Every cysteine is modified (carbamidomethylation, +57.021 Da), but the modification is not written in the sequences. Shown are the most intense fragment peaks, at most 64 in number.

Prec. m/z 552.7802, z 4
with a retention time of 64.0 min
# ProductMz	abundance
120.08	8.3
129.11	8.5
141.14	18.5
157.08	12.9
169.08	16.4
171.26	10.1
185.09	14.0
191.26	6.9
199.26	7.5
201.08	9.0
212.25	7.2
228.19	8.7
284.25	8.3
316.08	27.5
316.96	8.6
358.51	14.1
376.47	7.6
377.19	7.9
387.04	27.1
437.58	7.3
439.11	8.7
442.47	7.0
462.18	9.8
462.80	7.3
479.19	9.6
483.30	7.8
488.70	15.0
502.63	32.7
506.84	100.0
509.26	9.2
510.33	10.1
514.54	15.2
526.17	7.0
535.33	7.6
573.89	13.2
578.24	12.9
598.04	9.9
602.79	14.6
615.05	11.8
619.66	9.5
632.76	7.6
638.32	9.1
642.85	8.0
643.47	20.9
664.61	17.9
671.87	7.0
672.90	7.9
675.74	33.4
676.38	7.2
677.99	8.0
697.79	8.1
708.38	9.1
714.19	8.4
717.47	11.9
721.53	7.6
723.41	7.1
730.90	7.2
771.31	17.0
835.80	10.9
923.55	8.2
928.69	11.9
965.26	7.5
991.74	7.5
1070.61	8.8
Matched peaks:
120.08  immonium F
129.11  y1-H2O
157.08  a2
185.09  b2
462.18  y7++
514.54  y12+++
619.66  y15+++
643.47  b12++
664.61  y10++
675.74  y17+++
714.19  y11++
771.31  y12++
835.80  y13++
923.55  y7
928.69  y15++
1070.61  y8
Matches: {"LAPADAENVEKFFEENRTK": "confident, 99%"}
PTMs: none; Monoisotopic mass: 2207.0859 Da; Precursor error: +2.6 ppm; Backbone bonds with an ion: 8 of 18; Precursor neutral mass: 2207.092 Da; Order not fixed by the main ion series: L1-A2, P3-A4, D5-A6, E10-K11, F13-K19

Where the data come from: Species sampled: Methylorubrum extorquens PA1. The proteins were cleaved with trypsin. Instrument: Orbitrap Fusion, HCD. Fragment tolerance: 0.5 m/z.